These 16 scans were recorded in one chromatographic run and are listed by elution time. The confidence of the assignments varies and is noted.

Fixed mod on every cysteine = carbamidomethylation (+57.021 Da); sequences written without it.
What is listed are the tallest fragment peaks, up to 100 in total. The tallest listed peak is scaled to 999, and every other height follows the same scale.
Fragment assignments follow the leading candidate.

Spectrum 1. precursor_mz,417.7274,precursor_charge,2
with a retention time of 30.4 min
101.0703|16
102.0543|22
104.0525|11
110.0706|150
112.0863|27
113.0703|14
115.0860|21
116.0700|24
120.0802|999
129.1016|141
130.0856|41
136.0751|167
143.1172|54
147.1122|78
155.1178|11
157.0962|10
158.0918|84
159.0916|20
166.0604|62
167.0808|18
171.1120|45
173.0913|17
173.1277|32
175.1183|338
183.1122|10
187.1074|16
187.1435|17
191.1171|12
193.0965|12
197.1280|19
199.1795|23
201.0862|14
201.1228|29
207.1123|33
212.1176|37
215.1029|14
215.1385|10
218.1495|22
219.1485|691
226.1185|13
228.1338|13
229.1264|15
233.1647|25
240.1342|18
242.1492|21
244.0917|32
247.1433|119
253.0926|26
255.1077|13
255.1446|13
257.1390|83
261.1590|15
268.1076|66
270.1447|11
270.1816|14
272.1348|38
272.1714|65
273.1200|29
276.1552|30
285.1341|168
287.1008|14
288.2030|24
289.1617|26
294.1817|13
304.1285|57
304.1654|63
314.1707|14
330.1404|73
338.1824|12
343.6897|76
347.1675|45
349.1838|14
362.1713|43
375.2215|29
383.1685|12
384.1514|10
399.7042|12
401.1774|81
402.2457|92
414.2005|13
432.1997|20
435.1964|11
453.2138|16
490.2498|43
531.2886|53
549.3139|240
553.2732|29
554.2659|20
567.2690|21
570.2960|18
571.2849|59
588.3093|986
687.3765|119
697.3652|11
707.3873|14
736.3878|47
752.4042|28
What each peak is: 102.0543 = imm E | 112.0863 = imm R-NH3 | 120.0802 = imm F | 129.1016 = int(VG-CO) | 157.0962 = int(VG) | 158.0918 = y1-NH3 | 175.1183 = y1 | 219.1485 = a2 | 228.1338 = int(LN) | 247.1433 = b2 | 257.1390 = y4-H2O++ | 272.1348 = y2-NH3 | 289.1617 = y2 | 304.1654 = b3 | 402.2457 = y3 | 414.2005 = int(GELN) | 531.2886 = y4 | 570.2960 = y5-H2O | 571.2849 = y5-NH3 | 588.3093 = y5 | 687.3765 = y6
Best candidate: FVGELNR
P(correct): 0.90
Precursor neutral mass: 833.440 Da

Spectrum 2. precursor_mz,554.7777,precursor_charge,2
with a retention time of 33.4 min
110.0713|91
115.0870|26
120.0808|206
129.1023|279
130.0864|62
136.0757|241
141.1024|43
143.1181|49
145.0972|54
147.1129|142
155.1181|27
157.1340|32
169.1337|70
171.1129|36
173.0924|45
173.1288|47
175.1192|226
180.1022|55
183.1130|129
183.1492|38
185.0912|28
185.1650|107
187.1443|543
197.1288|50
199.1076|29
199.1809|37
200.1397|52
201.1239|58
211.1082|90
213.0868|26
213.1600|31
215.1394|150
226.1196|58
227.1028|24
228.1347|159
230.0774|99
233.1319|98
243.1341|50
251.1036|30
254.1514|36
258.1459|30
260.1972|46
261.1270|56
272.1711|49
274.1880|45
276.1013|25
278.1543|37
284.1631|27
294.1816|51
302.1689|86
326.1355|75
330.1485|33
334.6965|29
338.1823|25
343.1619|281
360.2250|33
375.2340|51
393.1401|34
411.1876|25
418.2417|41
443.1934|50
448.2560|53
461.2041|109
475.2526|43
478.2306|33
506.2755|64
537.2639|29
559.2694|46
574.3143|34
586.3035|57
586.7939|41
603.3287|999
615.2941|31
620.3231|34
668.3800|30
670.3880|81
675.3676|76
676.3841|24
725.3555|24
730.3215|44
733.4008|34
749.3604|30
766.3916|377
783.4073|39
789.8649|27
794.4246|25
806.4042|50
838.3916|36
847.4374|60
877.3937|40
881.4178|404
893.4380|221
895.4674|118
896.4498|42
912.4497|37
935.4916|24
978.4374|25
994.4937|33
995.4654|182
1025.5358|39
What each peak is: 120.0808 = imm F | 175.1192 = y1 | 200.1397 = a2 | 211.1082 = b2-NH3 | 228.1347 = b2 | 274.1880 = y2 | 326.1355 = b3-NH3 | 343.1619 = b3 | 375.2340 = y3 | 749.3604 = y6-NH3 | 766.3916 = y6 | 881.4178 = y7 | 978.4374 = y8-NH3 | 995.4654 = y8
Best candidate: LNDFPM(ox)TVR
P(correct): 0.80
Precursor neutral mass: 1107.541 Da

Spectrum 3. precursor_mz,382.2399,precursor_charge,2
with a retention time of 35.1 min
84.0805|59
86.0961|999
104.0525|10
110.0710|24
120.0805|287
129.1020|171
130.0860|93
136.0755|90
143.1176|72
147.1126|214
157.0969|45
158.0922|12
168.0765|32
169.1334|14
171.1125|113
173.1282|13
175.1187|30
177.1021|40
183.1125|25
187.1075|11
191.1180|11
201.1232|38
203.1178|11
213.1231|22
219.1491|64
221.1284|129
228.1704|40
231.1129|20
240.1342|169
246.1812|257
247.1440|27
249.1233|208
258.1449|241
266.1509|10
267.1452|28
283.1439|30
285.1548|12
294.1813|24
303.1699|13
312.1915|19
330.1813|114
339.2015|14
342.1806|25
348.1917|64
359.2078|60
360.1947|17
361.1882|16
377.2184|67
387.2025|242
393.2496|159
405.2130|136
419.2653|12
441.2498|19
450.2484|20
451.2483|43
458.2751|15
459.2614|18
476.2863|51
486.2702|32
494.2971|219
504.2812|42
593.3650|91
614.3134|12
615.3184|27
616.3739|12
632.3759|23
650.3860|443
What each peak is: 84.0805 = imm K-NH3 | 86.0961 = imm L/I | 120.0805 = imm F | 129.1020 = y1-H2O | 130.0860 = y1-NH3 | 143.1176 = a2 | 147.1126 = y1 | 171.1125 = b2 | 173.1282 = int(SL-CO) | 183.1125 = int(SL-H2O) | 201.1232 = int(SL) | 219.1491 = int(FV-CO) | 228.1704 = y2-H2O | 240.1342 = b3-H2O | 246.1812 = y2 | 247.1440 = int(FV) | 258.1449 = b3 | 330.1813 = int(SLF-H2O) | 348.1917 = int(SLF) | 393.2496 = y3 | 405.2130 = int(GSLF) | 593.3650 = y5 | 632.3759 = y6-H2O | 650.3860 = y6
Best candidate: LGSLFVK
P(correct): 0.90
Precursor neutral mass: 762.465 Da

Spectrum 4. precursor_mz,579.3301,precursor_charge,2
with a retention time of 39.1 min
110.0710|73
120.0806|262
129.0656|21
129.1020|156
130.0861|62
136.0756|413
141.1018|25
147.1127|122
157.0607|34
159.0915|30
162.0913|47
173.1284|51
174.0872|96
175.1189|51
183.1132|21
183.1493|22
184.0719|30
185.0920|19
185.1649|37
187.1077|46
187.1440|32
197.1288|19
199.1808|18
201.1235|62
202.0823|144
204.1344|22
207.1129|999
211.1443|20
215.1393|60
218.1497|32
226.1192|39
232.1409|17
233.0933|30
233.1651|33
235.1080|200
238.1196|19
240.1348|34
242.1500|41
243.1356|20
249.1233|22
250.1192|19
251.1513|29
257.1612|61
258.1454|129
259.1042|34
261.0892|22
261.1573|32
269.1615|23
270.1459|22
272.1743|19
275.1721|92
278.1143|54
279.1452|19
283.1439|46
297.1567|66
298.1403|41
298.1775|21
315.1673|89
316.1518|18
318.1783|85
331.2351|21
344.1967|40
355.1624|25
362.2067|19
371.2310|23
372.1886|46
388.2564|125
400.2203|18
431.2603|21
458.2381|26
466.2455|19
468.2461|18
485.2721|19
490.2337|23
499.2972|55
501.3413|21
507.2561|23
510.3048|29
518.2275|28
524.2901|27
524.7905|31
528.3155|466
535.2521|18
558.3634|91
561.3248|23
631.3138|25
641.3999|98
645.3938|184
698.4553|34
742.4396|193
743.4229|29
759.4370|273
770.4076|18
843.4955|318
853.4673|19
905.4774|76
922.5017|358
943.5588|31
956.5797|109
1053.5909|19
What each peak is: 129.1020 = y1-H2O | 130.0861 = y1-NH3 | 147.1127 = y1 | 174.0872 = a2 | 184.0719 = b2-H2O | 187.1077 = y2-NH3 | 202.0823 = b2 | 204.1344 = y2 | 261.1573 = y3 | 297.1567 = b3-H2O | 298.1403 = b3-NH3 | 315.1673 = b3 | 318.1783 = y4 | 431.2603 = y5 | 528.3155 = y6 | 641.3999 = y7 | 742.4396 = y8 | 843.4955 = y9 | 956.5797 = y10
Best candidate: NSLTTLPLGGGK
P(correct): 0.99
Precursor neutral mass: 1156.646 Da

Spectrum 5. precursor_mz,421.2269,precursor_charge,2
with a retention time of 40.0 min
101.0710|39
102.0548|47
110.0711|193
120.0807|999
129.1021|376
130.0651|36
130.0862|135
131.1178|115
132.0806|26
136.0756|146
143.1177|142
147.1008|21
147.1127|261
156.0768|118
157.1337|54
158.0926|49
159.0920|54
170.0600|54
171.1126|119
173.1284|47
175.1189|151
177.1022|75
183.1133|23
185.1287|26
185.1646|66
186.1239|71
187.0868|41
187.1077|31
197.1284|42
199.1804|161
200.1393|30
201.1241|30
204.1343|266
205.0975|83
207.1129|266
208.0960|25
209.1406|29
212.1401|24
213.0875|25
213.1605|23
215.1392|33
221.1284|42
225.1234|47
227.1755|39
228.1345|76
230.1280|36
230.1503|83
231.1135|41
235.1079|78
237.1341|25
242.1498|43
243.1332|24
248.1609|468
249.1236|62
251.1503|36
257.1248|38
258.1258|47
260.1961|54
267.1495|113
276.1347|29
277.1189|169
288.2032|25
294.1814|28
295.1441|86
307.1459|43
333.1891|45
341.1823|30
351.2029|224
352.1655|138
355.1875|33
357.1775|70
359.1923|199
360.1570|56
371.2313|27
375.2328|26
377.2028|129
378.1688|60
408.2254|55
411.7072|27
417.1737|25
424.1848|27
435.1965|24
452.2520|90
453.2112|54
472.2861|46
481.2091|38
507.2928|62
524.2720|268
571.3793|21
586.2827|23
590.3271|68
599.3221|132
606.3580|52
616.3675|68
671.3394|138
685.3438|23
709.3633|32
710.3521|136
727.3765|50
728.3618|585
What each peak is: 102.0548 = imm E | 120.0807 = imm F | 129.1021 = y1-H2O | 130.0862 = y1-NH3 | 143.1177 = a2 | 147.1127 = y1 | 171.1126 = b2 | 230.1503 = y2-H2O | 248.1609 = y2 | 352.1655 = int(GFF) | 359.1923 = y3-H2O | 360.1570 = int(FET-H2O) | 377.2028 = y3 | 378.1688 = int(FET) | 424.1848 = int(FFE) | 481.2091 = int(GFFE) | 524.2720 = y4 | 671.3394 = y5 | 710.3521 = y6-H2O | 728.3618 = y6
Best candidate: LGFFETK
P(correct): 0.95
Precursor neutral mass: 840.439 Da

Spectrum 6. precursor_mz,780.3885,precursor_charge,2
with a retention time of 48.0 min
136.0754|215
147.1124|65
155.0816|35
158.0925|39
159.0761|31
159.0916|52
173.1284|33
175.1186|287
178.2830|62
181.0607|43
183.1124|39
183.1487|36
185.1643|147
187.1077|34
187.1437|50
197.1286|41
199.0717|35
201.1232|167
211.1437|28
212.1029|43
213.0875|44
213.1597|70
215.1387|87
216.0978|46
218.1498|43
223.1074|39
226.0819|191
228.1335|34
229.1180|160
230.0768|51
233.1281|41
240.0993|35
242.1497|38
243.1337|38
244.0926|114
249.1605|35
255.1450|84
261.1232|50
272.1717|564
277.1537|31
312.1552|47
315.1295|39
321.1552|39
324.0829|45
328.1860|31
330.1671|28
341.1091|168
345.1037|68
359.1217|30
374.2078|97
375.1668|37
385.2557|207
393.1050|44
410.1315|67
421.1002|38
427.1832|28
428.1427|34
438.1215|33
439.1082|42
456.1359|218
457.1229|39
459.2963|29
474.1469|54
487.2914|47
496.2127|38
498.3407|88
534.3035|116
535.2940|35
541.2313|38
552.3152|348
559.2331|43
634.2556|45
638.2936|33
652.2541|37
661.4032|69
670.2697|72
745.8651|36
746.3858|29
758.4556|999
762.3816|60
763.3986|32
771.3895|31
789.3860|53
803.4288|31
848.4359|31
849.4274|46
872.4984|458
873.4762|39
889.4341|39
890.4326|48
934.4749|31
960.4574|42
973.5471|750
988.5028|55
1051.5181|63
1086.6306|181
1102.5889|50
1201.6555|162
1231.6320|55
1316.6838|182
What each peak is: none made
Best candidate: none found
Precursor neutral mass: 1558.762 Da

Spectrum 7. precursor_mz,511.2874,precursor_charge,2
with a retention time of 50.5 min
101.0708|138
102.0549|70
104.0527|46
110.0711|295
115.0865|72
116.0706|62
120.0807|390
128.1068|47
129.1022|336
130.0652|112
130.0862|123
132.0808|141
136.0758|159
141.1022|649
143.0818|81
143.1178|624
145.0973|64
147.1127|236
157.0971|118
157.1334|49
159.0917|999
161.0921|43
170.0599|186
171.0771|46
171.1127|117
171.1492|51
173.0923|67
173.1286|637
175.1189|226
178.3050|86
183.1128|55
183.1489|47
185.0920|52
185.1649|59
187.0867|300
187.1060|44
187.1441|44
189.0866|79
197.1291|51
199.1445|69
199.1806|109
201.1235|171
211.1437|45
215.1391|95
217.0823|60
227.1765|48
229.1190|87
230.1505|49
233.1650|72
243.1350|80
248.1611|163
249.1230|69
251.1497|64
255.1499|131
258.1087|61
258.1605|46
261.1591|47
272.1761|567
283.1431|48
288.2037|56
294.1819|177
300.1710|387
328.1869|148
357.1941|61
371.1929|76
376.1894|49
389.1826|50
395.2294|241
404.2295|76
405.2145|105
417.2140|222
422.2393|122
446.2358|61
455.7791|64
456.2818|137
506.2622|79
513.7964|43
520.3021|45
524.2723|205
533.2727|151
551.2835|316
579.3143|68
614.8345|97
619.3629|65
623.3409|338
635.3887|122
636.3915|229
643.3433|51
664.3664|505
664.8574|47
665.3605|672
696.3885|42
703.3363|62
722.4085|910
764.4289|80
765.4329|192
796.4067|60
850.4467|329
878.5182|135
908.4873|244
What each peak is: 102.0549 = imm E | 120.0807 = imm F | 129.1022 = y1-H2O | 130.0862 = y1-NH3 | 147.1127 = y1 | 159.0917 = imm W | 230.1505 = y2-H2O | 248.1611 = y2 | 272.1761 = a2 | 300.1710 = b2 | 328.1869 = int(VVE) | 376.1894 = int(VEF) | 395.2294 = y3 | 446.2358 = y7-NH3++ | 506.2622 = y4-H2O | 524.2723 = y4 | 623.3409 = y5 | 722.4085 = y6 | 908.4873 = y7
Best candidate: LWVVEFTK
P(correct): 0.90
Precursor neutral mass: 1020.560 Da

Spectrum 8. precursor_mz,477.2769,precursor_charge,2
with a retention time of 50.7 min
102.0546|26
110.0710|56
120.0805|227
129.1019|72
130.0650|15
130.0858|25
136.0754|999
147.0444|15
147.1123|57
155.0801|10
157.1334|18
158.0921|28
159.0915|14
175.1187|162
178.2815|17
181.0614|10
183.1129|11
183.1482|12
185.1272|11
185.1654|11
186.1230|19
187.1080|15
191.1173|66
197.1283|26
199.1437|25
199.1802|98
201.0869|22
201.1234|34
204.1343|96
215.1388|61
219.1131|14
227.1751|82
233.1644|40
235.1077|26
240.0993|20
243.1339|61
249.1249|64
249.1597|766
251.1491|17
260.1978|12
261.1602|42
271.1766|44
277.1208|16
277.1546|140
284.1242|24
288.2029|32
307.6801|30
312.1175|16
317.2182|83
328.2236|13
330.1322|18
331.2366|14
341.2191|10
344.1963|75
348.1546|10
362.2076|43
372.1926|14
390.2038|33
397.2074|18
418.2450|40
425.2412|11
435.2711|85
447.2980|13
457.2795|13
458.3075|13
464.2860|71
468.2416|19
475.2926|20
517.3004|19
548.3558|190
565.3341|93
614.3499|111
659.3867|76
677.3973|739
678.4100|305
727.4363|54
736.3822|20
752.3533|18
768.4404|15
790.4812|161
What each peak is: 102.0546 = imm E | 120.0805 = imm F | 136.0754 = imm Y | 158.0921 = y1-NH3 | 175.1187 = y1 | 215.1388 = int(IE-CO) | 233.1644 = int(LF-CO) | 243.1339 = int(IE) | 249.1597 = a2 | 261.1602 = int(LF) | 271.1766 = y2-NH3 | 277.1546 = b2 | 288.2029 = y2 | 372.1926 = int(ELF-H2O) | 390.2038 = int(ELF) | 418.2450 = y3-NH3 | 435.2711 = y3 | 548.3558 = y4 | 659.3867 = y5-H2O | 677.3973 = y5 | 790.4812 = y6
Best candidate: YIELFLR
P(correct): 0.45
Other candidates: YLELFLR, 0.45
I/L variants: identical fragment masses.
Precursor neutral mass: 952.539 Da

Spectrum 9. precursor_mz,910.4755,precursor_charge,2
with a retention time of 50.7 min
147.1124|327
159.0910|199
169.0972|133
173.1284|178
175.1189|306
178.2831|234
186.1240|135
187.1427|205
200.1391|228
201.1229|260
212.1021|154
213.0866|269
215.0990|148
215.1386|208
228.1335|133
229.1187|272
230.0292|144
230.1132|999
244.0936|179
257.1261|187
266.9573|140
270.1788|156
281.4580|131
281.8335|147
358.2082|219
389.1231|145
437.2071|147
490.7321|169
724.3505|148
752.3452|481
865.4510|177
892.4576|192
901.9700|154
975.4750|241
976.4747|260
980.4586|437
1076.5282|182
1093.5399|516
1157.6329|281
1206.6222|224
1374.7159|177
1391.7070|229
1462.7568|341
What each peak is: none made
Best candidate: none found
Precursor neutral mass: 1818.936 Da

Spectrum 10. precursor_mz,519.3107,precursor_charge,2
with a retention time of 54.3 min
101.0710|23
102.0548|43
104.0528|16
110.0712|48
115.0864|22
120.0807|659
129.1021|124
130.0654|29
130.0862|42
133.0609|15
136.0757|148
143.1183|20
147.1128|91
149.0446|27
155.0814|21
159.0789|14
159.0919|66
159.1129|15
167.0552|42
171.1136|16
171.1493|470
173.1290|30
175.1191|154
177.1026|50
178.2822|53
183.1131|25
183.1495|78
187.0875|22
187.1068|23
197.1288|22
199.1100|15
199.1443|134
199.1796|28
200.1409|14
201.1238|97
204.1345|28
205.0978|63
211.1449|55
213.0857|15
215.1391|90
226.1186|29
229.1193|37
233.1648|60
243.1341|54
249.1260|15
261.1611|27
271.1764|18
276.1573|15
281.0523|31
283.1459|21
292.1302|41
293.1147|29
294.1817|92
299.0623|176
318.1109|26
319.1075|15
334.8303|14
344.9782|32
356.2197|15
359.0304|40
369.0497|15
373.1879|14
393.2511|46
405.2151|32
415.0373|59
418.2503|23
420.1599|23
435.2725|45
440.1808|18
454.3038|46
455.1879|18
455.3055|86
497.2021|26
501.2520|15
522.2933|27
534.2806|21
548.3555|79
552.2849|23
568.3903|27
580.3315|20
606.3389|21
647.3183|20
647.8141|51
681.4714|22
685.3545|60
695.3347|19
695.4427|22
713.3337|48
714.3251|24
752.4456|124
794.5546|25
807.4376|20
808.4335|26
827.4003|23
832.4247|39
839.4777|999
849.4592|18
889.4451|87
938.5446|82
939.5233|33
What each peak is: 120.0807 = imm F | 159.1129 = int(VS-CO) | 171.1493 = a2 | 175.1191 = y1 | 177.1026 = int(GF-CO) | 187.1068 = int(VS) | 199.1443 = b2 | 205.0978 = int(GF) | 233.1648 = int(FL-CO) | 261.1611 = int(FL) | 271.1764 = y2-NH3 | 292.1302 = int(SGF) | 405.2151 = int(SGFL) | 435.2725 = y3 | 548.3555 = y4 | 752.4456 = y6 | 839.4777 = y7 | 938.5446 = y8
Best candidate: VVSGFLFLR
P(correct): 0.85
Precursor neutral mass: 1036.607 Da

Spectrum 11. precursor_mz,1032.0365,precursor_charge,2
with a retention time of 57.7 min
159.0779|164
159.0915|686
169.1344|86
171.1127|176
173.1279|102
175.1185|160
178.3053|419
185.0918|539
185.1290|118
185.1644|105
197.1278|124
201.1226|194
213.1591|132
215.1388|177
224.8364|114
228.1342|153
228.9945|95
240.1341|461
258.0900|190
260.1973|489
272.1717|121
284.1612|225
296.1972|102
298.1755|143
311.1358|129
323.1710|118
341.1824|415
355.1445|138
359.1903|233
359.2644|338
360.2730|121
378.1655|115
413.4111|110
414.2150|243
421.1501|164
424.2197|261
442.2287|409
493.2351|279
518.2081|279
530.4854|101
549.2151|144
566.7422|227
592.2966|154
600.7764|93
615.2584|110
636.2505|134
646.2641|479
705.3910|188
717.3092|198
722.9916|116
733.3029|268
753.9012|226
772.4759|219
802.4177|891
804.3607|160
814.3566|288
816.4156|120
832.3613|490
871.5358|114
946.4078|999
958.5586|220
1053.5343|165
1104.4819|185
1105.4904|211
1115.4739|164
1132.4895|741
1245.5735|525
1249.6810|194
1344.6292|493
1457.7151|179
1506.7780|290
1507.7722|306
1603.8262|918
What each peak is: 159.0915 = imm W | 240.1341 = b3-H2O | 260.1973 = y2 | 341.1824 = b4-H2O | 355.1445 = int(PPC) | 359.1903 = b4 | 359.2644 = y3 | 414.2150 = int(NWI) | 421.1501 = int(PCY) | 442.2287 = b5-H2O | 518.2081 = int(PPCY) | 549.2151 = int(PCYQ) | 646.2641 = int(PPCYQ) | 753.9012 = y12++ | 772.4759 = y6 | 802.4177 = y13++ | 871.5358 = y7 | 958.5586 = y8 | 1105.4904 = b10 | 1249.6810 = y10 | 1506.7780 = y12 | 1507.7722 = y12 iso1 | 1603.8262 = y13
Best candidate: GSLTTPPCYQSVNWIVLK
P(correct): 0.99
Precursor neutral mass: 2062.058 Da

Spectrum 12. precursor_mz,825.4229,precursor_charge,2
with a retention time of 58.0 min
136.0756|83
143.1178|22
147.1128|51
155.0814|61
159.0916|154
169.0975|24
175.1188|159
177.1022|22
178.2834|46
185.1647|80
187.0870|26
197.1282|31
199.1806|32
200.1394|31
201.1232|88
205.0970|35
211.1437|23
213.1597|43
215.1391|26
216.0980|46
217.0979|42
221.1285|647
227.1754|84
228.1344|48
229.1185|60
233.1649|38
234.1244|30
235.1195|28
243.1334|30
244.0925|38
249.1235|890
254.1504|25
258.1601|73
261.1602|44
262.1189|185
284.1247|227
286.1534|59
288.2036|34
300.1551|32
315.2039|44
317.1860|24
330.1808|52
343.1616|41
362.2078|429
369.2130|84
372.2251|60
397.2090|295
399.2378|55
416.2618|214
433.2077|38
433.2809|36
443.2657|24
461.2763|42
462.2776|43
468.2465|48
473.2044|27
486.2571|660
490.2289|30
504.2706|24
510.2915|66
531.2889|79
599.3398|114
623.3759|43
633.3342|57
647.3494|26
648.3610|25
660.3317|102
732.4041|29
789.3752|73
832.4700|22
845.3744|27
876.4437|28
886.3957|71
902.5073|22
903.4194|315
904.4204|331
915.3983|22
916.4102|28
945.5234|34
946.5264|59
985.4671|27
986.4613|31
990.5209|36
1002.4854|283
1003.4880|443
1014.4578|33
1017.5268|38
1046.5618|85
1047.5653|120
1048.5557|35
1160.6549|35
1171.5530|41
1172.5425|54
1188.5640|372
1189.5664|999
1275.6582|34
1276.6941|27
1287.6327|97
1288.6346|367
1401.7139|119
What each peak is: none made
Best candidate: unassigned
Precursor neutral mass: 1648.831 Da
Part of the spectrum fits: TFLVWVNEEDQLR, charge 2, m/z 824.92; its peaks: 175.1188 = y1 | 249.1235 = b2 | 288.2036 = y2 | 362.2078 = b3 | 416.2618 = y3 | 461.2763 = b4 | 531.2889 = y4 | 660.3317 = y5 | 789.3752 = y6 | 903.4194 = y7 | 1002.4854 = y8 | 1188.5640 = y9 | 1287.6327 = y10

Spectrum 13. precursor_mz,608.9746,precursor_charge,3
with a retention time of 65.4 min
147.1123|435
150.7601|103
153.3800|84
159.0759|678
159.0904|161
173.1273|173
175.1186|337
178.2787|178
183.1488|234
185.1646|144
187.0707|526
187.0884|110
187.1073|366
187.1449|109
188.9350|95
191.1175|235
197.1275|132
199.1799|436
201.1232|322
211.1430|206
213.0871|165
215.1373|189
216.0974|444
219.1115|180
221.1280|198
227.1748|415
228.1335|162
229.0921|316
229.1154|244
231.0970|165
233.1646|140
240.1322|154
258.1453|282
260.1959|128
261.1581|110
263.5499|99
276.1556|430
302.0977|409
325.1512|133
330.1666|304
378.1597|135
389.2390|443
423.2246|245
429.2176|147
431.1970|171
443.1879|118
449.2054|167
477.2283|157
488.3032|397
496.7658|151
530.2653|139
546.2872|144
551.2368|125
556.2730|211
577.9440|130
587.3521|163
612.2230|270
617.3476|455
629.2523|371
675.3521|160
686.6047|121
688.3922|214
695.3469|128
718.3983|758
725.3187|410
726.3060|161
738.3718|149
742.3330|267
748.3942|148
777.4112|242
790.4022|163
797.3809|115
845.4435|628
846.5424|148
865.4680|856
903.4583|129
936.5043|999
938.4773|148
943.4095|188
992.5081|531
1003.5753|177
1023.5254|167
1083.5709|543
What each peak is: none made
Best candidate: none found
Precursor neutral mass: 1823.902 Da

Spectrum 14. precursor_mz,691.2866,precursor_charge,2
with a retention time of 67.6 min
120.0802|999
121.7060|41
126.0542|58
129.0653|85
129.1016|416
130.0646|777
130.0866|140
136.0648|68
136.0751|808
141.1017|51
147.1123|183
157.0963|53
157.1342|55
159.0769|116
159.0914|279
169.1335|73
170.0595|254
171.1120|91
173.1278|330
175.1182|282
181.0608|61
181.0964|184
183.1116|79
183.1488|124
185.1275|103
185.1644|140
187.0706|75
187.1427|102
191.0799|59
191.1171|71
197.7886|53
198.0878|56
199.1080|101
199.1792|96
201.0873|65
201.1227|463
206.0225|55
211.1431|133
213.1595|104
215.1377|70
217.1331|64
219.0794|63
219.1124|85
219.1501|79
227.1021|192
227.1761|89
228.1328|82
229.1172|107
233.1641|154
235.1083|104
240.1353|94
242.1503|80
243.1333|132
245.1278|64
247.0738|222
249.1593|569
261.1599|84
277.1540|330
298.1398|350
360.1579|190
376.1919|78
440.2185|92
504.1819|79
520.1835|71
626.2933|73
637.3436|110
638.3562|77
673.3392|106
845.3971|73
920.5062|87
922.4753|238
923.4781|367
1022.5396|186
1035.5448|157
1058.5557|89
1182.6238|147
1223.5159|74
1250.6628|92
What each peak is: none made
Best candidate: no peptide assigned
Precursor neutral mass: 1380.559 Da

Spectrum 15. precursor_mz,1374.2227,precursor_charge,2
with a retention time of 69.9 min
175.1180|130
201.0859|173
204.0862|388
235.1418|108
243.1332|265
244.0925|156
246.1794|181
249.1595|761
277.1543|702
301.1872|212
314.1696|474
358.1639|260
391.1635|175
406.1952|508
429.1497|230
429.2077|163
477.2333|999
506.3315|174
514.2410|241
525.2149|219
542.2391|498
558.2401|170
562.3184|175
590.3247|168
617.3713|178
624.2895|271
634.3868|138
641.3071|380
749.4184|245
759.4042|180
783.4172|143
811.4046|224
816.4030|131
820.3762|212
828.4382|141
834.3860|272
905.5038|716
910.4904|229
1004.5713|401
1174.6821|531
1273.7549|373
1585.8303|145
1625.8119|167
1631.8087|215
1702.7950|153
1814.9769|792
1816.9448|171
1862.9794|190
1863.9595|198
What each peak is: none made
Best candidate: none found
Precursor neutral mass: 2746.431 Da

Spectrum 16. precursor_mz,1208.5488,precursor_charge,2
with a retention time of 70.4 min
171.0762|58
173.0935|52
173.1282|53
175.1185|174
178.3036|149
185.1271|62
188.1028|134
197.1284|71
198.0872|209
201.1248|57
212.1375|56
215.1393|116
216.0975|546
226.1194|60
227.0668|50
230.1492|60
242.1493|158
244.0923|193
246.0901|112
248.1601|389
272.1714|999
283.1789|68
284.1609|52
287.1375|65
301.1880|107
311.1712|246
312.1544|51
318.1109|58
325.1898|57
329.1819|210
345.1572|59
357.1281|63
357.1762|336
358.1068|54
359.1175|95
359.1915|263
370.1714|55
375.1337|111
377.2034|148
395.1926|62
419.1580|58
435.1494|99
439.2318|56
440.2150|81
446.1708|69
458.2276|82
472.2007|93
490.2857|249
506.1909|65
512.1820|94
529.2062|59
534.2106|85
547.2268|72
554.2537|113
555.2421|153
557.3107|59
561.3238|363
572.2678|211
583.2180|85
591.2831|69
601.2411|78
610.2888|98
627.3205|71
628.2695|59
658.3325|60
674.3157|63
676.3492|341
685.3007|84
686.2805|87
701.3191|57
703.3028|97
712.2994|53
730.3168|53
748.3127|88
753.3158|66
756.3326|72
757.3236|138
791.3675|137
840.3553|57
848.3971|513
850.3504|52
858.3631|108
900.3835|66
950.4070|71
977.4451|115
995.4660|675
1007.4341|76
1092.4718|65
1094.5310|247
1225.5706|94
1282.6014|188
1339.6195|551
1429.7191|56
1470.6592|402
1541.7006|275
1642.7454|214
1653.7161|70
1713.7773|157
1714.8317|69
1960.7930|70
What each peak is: 173.0935 = int(AT) | 185.1271 = int(AL) | 188.1028 = a2 | 197.1284 = int(TL-H2O) | 198.0872 = b2-H2O | 215.1393 = int(TL) | 216.0975 = b2 | 230.1492 = y2-H2O | 242.1493 = int(LQ) | 244.0923 = int(QD) | 246.0901 = int(MGG) | 248.1601 = y2 | 301.1880 = a3 | 311.1712 = b3-H2O | 312.1544 = b3-NH3 | 318.1109 = int(DMA) | 329.1819 = b3 | 345.1572 = int(GGMV) | 357.1762 = int(LQD) | 359.1175 = int(GDDA) | 359.1915 = y3-H2O | 375.1337 = int(QDM) | 377.2034 = y3 | 419.1580 = int(DMAT) | 435.1494 = int(FGDD) | 439.2318 = b4-H2O | 440.2150 = b4-NH3 | 446.1708 = int(QDMA) | 458.2276 = int(TLQD) | 490.2857 = y4 | 554.2537 = b5-H2O | 555.2421 = b5-NH3 | 561.3238 = y5 | 572.2678 = b5 | 658.3325 = y6-H2O | 676.3492 = y6 | 685.3007 = b6-H2O | 686.2805 = b6-NH3 | 703.3028 = b6 | 756.3326 = b7-H2O | 757.3236 = b7-NH3 | 848.3971 = y8 | 858.3631 = b8-NH3 | 995.4660 = y9 | 1094.5310 = y10 | 1225.5706 = y11 | 1282.6014 = y12 | 1339.6195 = y13 | 1470.6592 = y14 | 1541.7006 = y15 | 1642.7454 = y16 | 1713.7773 = y17
Best candidate: NTLQDMATAMGGMVFGDDALETK
P(correct): 0.99
Precursor neutral mass: 2415.083 Da

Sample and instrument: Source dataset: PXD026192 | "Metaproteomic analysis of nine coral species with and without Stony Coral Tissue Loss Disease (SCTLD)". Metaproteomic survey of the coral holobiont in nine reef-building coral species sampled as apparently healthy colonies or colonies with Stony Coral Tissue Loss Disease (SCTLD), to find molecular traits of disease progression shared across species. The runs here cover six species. Sample conditions: organism: Dichocoenia stokesii; material: coral nubbin (tissue with skeleton). Cleaved with trypsin. Acquisition instrument: Orbitrap Fusion Lumos.